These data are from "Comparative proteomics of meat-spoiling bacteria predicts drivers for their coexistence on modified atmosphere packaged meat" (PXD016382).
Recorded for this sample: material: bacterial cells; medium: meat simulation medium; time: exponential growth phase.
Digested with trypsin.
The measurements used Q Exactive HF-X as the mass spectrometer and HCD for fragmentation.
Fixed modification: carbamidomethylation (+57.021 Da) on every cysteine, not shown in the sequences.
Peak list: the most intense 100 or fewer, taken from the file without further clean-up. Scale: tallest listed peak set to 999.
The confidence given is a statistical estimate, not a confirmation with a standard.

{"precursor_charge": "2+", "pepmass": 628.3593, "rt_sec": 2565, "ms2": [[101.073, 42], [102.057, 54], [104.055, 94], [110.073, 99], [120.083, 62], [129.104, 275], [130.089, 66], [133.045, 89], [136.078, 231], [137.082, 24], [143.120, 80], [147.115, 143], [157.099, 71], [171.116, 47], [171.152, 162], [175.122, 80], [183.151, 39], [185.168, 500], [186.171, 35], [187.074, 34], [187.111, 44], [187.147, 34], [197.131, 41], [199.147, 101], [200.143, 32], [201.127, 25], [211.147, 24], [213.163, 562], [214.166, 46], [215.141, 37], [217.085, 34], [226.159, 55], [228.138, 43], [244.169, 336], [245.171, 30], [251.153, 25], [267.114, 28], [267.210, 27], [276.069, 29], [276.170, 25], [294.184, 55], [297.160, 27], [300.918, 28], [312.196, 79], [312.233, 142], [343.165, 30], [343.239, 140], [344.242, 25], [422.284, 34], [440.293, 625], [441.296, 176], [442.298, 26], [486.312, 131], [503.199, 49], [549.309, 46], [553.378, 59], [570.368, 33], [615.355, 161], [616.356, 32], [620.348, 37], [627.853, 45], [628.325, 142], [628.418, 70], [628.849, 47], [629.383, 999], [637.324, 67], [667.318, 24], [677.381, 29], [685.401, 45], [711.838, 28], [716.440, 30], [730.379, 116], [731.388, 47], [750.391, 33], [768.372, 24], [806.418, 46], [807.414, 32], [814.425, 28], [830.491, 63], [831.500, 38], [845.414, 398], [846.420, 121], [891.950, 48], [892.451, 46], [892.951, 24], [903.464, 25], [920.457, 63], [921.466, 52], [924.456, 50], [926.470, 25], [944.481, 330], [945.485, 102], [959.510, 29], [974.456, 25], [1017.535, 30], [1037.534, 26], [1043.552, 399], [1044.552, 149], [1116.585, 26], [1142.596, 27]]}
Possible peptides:
1) IVVVDDEPITR, probability 0.99
Modifications: none | Elemental formula: C55H94N14O19 | Error: +17.6 ppm | Bonds covered: 8 of 10 | From protein: Response regulator (eutV, A0A1D2L2J6) | Species: Brochothrix thermosphacta | Neutral mass: 1254.704 Da | Residues whose order the peaks leave open: I1-V2, P8-I9
Assignments:
| m/z | ion |
|---|---|
| 213.163 | b2 |
| 185.168 | a2 |
| 1043.552 | y9 |
| 845.414 | y7 |
| 944.481 | y8 |
| 615.355 | y5 |
| 1044.552 | y9 iso1 |
| 312.233 | b3 |
| 486.312 | y4 |
| 846.420 | y7 iso1 |
| 730.379 | y6 |
| 945.485 | y8 iso1 |
| 175.122 | y1 |
| 312.196 | PIT internal |
| 294.184 | PIT-H2O internal |
| 102.057 | Imm-E |
| 731.388 | y6 iso1 |
| 214.166 | b2 iso1 |
| 186.171 | a2 iso1 |
| 616.356 | y5 iso1 |
| 926.470 | y8-H2O |
| 276.170 | y2 |
Another precursor seems to contribute: VGLEEHTTGICDVQVPK, charge 3, m/z 627.99; its peaks: y1 147.115, b2 157.099, y2 244.169, y3 343.239, y5 570.368, y6 685.401, b9 924.456, b10 1037.534, y10 1116.585